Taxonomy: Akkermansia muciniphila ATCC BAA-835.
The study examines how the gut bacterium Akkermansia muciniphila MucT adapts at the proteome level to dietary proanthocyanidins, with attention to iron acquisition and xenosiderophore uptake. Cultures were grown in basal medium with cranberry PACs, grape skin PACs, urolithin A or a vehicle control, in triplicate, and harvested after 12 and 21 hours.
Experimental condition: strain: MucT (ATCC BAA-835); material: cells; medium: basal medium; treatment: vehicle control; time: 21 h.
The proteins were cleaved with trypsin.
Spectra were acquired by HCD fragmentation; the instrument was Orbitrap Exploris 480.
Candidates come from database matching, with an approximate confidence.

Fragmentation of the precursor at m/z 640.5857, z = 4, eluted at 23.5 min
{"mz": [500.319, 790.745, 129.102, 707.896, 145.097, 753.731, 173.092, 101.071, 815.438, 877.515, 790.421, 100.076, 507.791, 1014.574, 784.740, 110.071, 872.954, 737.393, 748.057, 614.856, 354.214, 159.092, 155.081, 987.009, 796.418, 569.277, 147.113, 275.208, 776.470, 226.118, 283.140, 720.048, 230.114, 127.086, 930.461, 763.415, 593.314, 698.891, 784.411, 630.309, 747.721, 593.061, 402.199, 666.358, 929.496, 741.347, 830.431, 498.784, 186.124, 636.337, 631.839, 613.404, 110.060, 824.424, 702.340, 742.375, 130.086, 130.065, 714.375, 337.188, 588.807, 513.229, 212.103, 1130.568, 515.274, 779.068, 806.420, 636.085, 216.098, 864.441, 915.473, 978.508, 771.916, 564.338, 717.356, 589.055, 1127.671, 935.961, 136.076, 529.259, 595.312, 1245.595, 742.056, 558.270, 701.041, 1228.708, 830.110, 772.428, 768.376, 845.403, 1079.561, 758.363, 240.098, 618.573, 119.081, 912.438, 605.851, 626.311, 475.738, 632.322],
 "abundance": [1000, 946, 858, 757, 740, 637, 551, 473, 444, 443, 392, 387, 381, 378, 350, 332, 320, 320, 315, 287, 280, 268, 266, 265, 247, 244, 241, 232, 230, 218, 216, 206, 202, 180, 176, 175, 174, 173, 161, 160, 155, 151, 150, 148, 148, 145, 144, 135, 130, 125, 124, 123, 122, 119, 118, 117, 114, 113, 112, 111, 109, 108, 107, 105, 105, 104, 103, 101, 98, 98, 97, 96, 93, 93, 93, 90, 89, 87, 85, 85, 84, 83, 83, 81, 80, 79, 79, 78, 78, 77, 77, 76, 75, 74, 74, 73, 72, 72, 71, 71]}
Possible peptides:
- ATQTGKDLDSQWTIHTYIPQKK	0.99
Mods: none
Chemical formula: C114H179N31O36
Explained intensity: 61%
Bonds covered: 18 of 21
Protein: exo-alpha-sialidase (Amuc_1547, B2ULI1)
Residues: 388-409
Observed mass: 2558.314 Da
Order not fixed by the main ion series: A1-T2, S10-Q11, P19-Q20
Fragment assignments: 500.319 (y4), 129.102 (y1-H2O), 707.896 (y11^2), 145.097 (a2), 753.731 (y19^3), 173.092 (b2), 101.071 (imm Q), 877.515 (y7), 507.791 (y8^2), 1014.574 (y8), 110.071 (imm H), 872.954 (y14^2), 614.856 (y10^2), 354.214 (internal PQK), 159.092 (imm W), 155.081 (b2-H2O), 987.009 (y16^2), 796.418 (y20^3), 147.113 (y1), 275.208 (y2), 776.470 (y6), 226.118 (internal PQ), 283.140 (b3-H2O), 720.048 (y18^3), 230.114 (internal TQ), 930.461 (b9), 763.415 (y12-NH3^2), 698.891 (y11-H2O^2), 402.199 (b4), 929.496 (y15^2), 498.784 (y8-H2O^2), 186.124 (internal GK), 636.337 (prec-H2O^4 M+1), 613.404 (y5), 702.340 (b7), 130.086 (y1-NH3), 212.103 (internal TQ-H2O), 636.085 (prec-H2O^4), 216.098 (internal SQ), 864.441 (y14-NH3^2), 564.338 (y9^2), 136.076 (imm Y), 701.041 (y17^3), 1228.708 (y10), 1079.561 (y18^2), 912.438 (b9-H2O), 605.851 (y10-H2O^2)